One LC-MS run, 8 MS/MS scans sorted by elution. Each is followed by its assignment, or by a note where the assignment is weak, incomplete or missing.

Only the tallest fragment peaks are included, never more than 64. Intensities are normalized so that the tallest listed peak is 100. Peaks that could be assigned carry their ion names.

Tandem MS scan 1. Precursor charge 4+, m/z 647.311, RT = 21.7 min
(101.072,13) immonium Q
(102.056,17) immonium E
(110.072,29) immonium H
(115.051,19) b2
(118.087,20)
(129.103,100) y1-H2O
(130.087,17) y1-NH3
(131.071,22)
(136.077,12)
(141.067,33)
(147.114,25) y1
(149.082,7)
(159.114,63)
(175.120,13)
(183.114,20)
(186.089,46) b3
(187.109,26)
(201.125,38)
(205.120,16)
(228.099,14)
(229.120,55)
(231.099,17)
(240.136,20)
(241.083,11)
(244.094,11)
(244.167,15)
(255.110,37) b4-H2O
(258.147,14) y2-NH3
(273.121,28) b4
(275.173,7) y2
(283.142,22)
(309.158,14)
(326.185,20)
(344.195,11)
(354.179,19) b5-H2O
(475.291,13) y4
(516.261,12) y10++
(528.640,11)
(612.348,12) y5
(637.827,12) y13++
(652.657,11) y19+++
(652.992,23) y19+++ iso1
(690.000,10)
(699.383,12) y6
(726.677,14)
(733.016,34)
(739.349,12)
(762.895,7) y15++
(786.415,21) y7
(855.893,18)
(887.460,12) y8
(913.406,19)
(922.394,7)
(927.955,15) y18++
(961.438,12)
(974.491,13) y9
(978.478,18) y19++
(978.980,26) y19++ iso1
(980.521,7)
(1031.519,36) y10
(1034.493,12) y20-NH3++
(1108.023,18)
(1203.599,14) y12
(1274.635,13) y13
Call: GGASVEETDQSHLATAGSTSSHSLQK with an M+1 precursor - confident
Matched intensity: 50%
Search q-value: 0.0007
From protein: Estrogen receptor (ESR1, P03372)
Position in protein: 556-581

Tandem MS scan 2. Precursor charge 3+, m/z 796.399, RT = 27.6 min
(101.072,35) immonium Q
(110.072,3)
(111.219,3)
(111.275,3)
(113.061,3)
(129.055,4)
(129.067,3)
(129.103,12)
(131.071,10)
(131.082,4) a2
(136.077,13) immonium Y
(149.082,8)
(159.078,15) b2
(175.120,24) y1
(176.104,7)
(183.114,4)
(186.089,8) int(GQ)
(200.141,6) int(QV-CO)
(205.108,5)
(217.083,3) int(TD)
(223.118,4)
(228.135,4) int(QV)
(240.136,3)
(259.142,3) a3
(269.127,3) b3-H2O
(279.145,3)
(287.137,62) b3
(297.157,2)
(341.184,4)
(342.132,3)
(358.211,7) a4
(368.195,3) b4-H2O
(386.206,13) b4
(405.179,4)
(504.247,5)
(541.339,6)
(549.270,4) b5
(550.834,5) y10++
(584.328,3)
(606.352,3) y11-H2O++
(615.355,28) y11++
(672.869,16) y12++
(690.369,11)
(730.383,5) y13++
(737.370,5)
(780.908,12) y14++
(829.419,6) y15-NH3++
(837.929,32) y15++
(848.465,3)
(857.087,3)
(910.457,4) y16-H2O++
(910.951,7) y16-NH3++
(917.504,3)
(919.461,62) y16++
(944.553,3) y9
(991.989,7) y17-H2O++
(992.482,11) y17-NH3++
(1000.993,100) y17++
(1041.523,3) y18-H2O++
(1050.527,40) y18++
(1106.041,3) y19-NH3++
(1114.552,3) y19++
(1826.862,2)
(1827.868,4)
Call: TGQVYYNTDDEREGGSVLVKR with an M+1 precursor - confident
Matched intensity: 81%
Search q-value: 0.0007
From protein: Grainyhead-like protein 2 homolog (GRHL2, Q6ISB3)
Position in protein: 493-513

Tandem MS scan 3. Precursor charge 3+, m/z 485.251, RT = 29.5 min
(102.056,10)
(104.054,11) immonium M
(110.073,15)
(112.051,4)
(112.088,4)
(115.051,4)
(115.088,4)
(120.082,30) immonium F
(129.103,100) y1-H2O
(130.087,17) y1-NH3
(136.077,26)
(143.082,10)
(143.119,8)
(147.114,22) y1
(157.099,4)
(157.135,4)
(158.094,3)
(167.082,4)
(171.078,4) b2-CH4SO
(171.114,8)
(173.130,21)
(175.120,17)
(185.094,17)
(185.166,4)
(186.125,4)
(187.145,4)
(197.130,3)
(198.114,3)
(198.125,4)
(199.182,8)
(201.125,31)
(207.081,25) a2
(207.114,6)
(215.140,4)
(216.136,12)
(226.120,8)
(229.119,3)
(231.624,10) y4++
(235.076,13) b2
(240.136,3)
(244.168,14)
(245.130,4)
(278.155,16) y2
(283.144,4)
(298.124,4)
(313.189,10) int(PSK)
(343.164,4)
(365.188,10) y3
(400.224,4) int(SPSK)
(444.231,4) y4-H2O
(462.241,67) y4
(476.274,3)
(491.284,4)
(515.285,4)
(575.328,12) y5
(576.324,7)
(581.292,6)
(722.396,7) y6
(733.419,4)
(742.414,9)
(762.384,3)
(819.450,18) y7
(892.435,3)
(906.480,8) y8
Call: M[Oxidation]SPSKSPFLPSMK with an M+1 precursor - confident
Matched intensity: 54%
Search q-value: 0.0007
From protein: AT-rich interactive domain-containing protein 1B (ARID1B, Q8NFD5)
Position in protein: 1637-1649

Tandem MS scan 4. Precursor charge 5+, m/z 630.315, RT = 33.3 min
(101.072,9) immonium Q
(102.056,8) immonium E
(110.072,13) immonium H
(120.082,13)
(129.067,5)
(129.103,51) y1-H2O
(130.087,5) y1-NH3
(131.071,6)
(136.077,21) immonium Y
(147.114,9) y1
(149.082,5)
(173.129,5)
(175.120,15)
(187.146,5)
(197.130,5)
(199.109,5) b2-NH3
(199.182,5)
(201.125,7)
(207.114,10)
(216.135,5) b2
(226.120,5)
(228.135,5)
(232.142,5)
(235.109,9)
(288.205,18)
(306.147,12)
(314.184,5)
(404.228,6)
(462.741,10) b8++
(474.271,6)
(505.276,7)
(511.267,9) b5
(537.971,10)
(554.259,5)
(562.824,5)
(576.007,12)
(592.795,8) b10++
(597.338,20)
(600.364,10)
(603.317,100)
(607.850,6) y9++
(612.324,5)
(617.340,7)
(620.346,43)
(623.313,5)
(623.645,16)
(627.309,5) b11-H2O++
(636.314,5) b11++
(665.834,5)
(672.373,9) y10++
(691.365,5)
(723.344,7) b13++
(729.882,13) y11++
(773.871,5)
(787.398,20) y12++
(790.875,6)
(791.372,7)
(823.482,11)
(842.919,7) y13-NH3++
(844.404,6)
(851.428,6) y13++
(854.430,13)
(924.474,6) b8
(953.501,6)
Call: SKASHHIYPYSSSQDDEEWLRPVMRK with an M+1 precursor - fairly confident
Matched intensity: 34%
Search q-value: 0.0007
From protein: SWI/SNF complex subunit SMARCC1 (SMARCC1, Q92922)
Position in protein: 200-225

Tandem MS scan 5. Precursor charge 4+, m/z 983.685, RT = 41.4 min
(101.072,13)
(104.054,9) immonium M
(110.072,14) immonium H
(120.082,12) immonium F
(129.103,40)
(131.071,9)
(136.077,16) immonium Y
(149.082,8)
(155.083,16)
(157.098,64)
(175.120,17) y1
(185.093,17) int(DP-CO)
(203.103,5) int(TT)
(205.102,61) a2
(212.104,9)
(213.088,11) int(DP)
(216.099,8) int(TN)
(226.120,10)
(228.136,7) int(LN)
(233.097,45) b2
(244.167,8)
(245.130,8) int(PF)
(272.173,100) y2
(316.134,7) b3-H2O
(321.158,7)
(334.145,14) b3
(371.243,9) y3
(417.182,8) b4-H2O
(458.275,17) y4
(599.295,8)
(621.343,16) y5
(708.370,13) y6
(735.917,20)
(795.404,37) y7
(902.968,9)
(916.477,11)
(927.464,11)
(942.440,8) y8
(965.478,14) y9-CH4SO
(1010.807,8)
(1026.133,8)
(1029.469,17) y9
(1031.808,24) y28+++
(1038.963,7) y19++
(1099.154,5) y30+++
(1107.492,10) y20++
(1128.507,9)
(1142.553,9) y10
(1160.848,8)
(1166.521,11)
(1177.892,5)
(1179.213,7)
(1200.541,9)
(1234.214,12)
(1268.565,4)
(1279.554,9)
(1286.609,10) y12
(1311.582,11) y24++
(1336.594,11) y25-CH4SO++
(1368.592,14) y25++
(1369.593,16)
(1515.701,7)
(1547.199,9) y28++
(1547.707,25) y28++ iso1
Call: TMTTNSSDPFLNSGTYHSRDESTDSGLSM[Oxidation]SSYSVPR with an M+1 precursor - tentative or TMTTN[Deamidated]SSDPFLNSGTYHSRDESTDSGLSM[Oxidation]SSYSVPR - doubtful or TMTTNSSDPFLN[Deamidated]SGTYHSRDESTDSGLSM[Oxidation]SSYSVPR - doubtful
From protein: Transcriptional coactivator YAP1 (YAP1, P46937)
Position in protein: 376-411

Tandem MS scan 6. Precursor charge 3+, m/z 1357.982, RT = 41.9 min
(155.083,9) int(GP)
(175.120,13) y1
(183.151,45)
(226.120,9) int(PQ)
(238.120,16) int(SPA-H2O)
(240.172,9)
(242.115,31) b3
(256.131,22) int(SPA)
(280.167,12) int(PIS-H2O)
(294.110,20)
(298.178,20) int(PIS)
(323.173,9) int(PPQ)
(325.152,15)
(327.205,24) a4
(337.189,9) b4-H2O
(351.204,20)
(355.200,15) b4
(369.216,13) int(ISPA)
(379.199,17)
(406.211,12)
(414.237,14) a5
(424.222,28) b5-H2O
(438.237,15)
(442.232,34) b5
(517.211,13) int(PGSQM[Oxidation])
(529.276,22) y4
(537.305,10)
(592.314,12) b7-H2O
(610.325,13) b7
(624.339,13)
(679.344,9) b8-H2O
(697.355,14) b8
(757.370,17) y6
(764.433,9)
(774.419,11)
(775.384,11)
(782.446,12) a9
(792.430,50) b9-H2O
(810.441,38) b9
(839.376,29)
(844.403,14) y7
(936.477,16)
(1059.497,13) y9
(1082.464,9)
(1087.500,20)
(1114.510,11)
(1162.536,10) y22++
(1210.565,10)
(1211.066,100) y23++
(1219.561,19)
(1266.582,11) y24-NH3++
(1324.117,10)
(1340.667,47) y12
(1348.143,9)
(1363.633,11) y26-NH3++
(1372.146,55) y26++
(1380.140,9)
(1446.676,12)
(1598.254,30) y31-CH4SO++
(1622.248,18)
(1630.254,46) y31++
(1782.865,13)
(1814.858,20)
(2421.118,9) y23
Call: SGPISPASIPGSQM[Oxidation]PPQPPGSQSESSSHPALSQSPMPQER with an M+3 precursor - fairly confident
Matched intensity: 67%
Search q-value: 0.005
From protein: AT-rich interactive domain-containing protein 1B (ARID1B, Q8NFD5)
Position in protein: 821-860

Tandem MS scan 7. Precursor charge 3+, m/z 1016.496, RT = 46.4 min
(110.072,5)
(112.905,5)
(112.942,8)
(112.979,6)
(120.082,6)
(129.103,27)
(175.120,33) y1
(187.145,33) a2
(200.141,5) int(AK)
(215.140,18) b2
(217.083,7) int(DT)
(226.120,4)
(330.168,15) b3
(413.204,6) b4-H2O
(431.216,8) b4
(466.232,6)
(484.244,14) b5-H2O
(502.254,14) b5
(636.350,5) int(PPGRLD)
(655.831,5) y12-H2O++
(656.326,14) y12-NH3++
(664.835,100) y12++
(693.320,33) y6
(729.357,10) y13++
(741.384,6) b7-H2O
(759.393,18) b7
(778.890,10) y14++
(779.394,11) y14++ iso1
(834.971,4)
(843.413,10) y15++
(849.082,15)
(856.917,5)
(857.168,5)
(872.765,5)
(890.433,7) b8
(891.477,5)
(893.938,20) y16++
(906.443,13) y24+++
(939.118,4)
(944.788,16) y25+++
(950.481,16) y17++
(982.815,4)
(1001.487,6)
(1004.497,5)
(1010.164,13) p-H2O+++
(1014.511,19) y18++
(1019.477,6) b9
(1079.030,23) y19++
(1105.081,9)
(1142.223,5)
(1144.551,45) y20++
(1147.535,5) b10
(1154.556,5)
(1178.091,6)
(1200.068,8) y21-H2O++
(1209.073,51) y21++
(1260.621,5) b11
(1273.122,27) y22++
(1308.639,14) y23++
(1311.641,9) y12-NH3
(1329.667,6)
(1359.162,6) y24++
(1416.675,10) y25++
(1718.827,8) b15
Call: TLDTAKEMEQITEVEPPGRLDSSTQDR with an M+1 precursor - confident
Matched intensity: 81%
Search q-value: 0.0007
From protein: Isoform 2 of Bromodomain-containing protein 7 (BRD7, Q9NPI1-2)
Position in protein: 492-518

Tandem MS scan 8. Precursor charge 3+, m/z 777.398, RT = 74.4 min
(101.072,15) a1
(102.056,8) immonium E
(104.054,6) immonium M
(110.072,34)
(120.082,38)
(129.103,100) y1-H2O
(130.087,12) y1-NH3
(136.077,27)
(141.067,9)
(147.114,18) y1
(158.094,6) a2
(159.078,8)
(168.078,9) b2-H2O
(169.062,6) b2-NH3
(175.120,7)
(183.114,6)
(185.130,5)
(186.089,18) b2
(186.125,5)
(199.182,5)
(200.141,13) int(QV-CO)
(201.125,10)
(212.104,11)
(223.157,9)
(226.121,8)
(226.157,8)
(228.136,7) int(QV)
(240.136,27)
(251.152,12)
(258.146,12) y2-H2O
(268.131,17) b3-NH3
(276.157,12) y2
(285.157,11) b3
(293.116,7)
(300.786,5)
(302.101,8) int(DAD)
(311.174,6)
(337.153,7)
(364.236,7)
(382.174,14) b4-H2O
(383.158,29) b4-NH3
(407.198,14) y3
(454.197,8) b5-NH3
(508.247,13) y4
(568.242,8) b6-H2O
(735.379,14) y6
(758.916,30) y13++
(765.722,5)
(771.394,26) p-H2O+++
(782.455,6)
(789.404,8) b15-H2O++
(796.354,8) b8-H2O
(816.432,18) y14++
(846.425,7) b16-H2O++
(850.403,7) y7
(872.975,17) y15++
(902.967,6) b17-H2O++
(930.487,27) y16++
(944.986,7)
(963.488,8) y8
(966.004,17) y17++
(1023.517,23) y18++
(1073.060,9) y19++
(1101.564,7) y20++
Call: QGVDADIN[Deamidated]GLRQVLDNLTMEK - confident
Matched intensity: 68%
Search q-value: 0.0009
From protein: Keratin, type I cytoskeletal 9 (KRT9, P35527)
Position in protein: 251-271

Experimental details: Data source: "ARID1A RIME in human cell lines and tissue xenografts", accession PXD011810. The sample was prepared from Homo sapiens. The study identifies chromatin-bound proteins interacting with ARID1A, BRG1 and estrogen receptor alpha in MCF7 breast cancer cells, and with estrogen receptor alpha in ER-positive patient-derived xenografts, using RIME (rapid immunoprecipitation mass spectrometry of endogenous proteins). IgG pull-downs serve as controls, and xenograft samples were quantified by TMT-multiplexed qPLEX-RIME. Experimental condition: treatment: BRG1 immunoprecipitation; extract: chromatin-bound proteins (RIME); method: Q Exactive HF, data-dependent MS2, label-free. Digest: trypsin. MS/MS fragmentation: HCD.